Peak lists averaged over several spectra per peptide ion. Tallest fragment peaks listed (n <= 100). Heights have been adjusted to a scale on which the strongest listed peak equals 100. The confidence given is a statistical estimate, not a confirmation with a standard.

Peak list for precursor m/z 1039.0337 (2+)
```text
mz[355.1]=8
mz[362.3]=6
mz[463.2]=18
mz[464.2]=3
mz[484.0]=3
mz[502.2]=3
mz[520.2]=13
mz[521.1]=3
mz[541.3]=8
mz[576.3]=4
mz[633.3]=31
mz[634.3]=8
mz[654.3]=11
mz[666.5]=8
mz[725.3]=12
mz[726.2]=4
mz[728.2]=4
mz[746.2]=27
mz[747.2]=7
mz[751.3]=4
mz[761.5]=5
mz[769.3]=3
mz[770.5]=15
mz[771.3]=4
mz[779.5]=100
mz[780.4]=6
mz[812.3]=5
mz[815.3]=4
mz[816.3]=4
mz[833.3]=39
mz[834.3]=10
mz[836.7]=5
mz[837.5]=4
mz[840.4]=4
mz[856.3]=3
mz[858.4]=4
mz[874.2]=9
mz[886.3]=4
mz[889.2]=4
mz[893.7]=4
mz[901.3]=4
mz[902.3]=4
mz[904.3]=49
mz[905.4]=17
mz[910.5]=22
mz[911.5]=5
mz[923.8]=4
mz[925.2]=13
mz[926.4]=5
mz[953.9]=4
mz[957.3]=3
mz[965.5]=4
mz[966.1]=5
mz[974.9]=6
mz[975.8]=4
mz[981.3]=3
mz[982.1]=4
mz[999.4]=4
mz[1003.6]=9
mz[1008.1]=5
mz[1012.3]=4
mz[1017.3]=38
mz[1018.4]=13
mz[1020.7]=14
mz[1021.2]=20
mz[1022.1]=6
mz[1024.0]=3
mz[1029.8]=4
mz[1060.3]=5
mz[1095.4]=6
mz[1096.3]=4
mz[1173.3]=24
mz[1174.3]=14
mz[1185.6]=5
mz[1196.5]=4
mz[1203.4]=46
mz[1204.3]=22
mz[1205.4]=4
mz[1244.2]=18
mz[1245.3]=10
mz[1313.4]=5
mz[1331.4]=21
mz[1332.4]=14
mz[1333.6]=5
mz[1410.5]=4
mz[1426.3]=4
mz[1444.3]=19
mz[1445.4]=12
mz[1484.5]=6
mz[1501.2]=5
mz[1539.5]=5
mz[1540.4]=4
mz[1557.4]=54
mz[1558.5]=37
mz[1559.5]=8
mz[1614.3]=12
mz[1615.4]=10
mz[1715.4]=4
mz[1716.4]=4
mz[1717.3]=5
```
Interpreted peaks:
mz,ion
463.2,y4
576.3,y5 +I
633.3,y6 +G
833.3,y8 +SL
904.3,y9 +A
1017.3,y10 +I
1203.4,y11 +W
1557.4,y14 +PEK
779.5,y14^2
910.5,y16^2 +FD
974.9,y17^2 +E
1003.6,y18^2 +G
520.2,b5
874.2,b8 +PEK
1060.3,b9 +W
1173.3,b10 +I
1244.2,b11 +A
1444.3,b13 +SL
815.3,y8-H2O
886.3,y9-H2O
999.4,y10-H2O
770.5,y14-H2O^2
856.3,b8-H2O
1484.5,b14-NH3
746.2,y7 or b7
1331.4,b12 or y12
464.2,y4 M+1
521.1,b5 M+1
634.3,y6 M+1
834.3,y8 M+1
905.4,y9 M+1
1018.4,y10 M+1
1174.3,b10 M+1
1204.3,y11 M+1
1245.3,b11 M+1
1445.4,b13 M+1
1558.5,y14 M+1
Best match: AGEFDPEKWIASLGITSQK
Certainty: 99%
Mods: none; Theoretical neutral mass: 2076.0528 Da; Cleavages seen: 11 of 18; Organism: Escherichia coli

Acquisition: The sample was sourced from Escherichia coli. The technique used to fragment the peptides was CID. Fragment m/z values are accurate only to about 0.5.